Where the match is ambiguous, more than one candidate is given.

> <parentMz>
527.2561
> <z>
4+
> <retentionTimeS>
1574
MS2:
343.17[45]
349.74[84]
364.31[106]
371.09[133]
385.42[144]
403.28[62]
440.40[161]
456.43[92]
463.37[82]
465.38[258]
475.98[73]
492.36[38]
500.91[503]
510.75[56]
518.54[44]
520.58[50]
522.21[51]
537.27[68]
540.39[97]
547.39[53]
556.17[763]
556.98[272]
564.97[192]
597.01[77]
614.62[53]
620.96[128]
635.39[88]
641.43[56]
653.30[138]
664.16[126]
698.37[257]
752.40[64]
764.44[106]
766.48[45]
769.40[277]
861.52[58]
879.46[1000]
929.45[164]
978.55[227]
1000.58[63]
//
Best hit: LIHVGDEDVQAC[+57.0215]AGTHVER (0.99)
Molecular formula: C87H140N28O31S
Monoisotopic mass: 2104.9960 Da
Bond coverage: 13 of 18
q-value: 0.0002
Neutral mass: 2104.995 Da
Residues the ladder does not order: L1-H3, G5-D6, V17-R19
Peak labels:
879.46,b8
500.91,y9 2+
769.40,y7
465.38,y8 2+
698.37,y6
978.55,b9
564.97,y10 2+
929.45,y8
440.40,b8 2+
385.42,y7 2+
364.31,b3
764.44,b7
540.39,y4
635.39,b6
349.74,y6 2+
463.37,b4
752.40,y7-NH3
1000.58,y9
403.28,y3
861.52,b8-H2O
641.43,y5
614.62,y11 2+

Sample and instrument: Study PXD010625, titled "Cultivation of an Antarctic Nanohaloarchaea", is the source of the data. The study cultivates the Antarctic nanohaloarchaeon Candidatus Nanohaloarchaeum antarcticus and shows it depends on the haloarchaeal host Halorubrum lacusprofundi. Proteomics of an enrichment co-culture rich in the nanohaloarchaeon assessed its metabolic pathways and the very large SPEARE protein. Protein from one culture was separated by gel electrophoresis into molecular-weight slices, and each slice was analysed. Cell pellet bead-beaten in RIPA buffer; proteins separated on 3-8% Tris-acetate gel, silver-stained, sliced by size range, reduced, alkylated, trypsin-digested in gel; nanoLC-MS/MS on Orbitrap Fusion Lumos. Peptides were generated by digestion with trypsin. For these measurements the instrument was Orbitrap Fusion Lumos. MS2 resolution: low (0.5 m/z tolerance).